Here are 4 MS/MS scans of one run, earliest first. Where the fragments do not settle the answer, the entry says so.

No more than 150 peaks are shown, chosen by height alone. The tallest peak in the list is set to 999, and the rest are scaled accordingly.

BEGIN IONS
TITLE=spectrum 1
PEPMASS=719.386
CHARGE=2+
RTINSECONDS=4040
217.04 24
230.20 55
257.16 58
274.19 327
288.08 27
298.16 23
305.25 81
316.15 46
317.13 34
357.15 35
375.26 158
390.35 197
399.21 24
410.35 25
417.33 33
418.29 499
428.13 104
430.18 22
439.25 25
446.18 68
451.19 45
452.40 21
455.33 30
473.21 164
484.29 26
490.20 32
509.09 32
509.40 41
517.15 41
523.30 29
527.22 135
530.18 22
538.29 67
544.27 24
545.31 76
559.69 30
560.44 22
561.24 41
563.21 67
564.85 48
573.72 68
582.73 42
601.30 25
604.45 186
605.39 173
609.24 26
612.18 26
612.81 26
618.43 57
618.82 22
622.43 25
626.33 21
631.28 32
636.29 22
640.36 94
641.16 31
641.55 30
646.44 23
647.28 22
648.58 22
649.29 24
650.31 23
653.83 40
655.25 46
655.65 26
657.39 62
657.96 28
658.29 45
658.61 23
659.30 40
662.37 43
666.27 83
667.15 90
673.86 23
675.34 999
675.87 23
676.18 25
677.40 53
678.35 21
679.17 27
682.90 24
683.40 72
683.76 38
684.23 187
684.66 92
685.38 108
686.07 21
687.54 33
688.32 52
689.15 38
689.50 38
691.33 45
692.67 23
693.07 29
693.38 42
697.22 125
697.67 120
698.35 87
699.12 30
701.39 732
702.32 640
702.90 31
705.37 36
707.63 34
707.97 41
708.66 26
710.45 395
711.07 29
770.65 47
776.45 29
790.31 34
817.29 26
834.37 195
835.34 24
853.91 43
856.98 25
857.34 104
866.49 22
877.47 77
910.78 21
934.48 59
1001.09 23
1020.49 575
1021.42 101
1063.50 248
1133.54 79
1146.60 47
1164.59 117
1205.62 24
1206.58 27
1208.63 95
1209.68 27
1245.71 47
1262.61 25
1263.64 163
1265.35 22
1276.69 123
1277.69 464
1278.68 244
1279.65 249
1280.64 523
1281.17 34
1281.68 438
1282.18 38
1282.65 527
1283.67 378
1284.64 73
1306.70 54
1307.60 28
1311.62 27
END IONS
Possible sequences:
- [TMTpro]-LWDGTGETVR | 95%
Modified residues: a TMTpro tag on the N-terminus; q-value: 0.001; Stretches of unproven order: D3-G4
Identified fragments:
274.19 → y2
375.26 → y3
561.24 → y5
662.37 → y6
834.37 → y8
1020.49 → y9
418.29 → b1
604.45 → b2
776.45 → b4
877.47 → b5
934.48 → b6
1063.50 → b7
1164.59 → b8
1263.64 → b9
257.16 → y2-NH3
544.27 → y5-NH3
701.39 → b3-H2O
1146.60 → b8-H2O
1245.71 → b9-H2O
390.35 → a1
710.45 → prec-H2O++
835.34 → y8 iso1
1021.42 → y9 iso1

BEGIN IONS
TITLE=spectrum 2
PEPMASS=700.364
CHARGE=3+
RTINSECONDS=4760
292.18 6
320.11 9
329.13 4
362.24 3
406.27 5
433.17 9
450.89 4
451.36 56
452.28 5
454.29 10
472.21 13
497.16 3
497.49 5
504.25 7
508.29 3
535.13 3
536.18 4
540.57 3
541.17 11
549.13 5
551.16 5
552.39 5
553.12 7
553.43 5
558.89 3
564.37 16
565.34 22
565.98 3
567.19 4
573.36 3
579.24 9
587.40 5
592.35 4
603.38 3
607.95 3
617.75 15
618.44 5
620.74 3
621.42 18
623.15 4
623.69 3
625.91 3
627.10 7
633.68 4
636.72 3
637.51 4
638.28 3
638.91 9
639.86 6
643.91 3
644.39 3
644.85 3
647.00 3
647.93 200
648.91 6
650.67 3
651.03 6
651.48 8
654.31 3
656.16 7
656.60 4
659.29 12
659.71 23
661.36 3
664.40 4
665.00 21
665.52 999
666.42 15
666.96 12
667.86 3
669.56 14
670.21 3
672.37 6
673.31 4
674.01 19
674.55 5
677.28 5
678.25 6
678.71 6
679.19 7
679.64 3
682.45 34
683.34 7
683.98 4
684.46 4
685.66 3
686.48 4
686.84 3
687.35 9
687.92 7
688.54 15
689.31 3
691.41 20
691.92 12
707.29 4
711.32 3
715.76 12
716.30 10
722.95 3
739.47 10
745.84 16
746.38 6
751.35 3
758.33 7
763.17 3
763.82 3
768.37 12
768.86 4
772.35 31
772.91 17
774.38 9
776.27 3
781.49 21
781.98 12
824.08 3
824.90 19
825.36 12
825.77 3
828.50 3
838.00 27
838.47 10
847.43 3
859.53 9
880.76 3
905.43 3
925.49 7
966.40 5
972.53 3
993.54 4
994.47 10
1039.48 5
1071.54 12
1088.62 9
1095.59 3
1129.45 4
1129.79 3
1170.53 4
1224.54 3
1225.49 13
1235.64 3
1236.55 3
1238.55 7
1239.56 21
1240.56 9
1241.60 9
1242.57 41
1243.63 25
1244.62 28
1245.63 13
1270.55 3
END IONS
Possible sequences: no confident match

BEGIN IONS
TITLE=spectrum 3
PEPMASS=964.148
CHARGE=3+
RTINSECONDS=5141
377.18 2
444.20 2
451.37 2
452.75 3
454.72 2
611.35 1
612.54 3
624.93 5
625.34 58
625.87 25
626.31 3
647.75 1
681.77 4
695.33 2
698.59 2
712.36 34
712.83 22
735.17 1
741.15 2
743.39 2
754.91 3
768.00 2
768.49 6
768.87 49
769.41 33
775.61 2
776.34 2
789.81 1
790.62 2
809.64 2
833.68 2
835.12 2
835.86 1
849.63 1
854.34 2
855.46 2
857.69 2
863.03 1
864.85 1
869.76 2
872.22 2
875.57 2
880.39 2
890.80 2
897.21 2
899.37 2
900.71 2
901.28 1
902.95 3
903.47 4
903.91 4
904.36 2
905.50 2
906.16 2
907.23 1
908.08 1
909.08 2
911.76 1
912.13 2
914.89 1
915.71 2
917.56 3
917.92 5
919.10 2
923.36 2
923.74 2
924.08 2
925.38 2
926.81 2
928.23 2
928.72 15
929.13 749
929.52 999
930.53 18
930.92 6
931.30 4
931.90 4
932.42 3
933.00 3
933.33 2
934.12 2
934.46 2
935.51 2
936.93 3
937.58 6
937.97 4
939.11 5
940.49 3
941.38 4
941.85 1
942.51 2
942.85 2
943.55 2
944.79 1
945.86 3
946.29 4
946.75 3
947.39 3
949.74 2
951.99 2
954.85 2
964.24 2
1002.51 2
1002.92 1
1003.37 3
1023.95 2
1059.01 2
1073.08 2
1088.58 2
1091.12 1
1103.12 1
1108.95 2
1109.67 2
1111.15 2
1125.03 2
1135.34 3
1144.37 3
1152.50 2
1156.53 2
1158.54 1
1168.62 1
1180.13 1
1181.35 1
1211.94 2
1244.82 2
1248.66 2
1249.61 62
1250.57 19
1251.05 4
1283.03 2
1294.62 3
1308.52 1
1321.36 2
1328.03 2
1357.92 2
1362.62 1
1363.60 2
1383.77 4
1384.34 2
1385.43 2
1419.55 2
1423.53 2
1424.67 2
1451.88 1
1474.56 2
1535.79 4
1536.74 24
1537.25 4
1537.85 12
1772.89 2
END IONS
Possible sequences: none found

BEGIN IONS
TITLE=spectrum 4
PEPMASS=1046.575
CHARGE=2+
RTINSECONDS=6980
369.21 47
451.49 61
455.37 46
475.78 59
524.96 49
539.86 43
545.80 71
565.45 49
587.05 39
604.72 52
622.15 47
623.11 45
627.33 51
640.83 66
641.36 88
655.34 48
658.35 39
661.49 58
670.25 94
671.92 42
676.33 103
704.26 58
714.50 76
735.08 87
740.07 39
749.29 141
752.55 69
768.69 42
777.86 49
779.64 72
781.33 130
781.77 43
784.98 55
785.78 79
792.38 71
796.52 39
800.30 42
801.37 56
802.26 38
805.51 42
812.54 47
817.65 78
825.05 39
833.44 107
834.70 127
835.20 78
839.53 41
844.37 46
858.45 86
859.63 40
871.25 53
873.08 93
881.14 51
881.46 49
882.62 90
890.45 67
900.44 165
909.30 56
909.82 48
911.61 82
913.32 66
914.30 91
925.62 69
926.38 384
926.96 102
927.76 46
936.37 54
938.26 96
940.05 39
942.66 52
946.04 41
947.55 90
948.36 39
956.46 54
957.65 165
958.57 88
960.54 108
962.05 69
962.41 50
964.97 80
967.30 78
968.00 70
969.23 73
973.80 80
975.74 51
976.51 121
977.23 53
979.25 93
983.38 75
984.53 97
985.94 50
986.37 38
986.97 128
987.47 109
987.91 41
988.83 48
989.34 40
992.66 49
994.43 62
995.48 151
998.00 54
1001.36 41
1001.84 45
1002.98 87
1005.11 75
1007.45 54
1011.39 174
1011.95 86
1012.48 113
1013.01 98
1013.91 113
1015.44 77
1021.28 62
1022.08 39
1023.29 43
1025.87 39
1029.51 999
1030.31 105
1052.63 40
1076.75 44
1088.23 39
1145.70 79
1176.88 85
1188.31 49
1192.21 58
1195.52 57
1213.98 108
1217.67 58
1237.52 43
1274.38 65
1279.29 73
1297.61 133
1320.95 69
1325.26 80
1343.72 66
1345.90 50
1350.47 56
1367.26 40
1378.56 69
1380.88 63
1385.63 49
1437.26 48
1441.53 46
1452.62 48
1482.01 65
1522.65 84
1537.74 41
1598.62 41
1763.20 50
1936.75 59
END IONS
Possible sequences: not identified

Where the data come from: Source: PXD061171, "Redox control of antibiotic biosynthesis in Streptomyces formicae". Biological source: Streptomyces formicae. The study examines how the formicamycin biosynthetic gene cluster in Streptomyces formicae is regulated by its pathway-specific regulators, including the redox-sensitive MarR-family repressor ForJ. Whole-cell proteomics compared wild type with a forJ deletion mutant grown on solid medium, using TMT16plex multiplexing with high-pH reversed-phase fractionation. Recorded for this sample: material: whole-cell biomass; medium: SFM agar; time: 5 days growth. Proteolysis: trypsin. Measured on Orbitrap Eclipse (CID). Expect fragment mass errors of up to 0.5 m/z.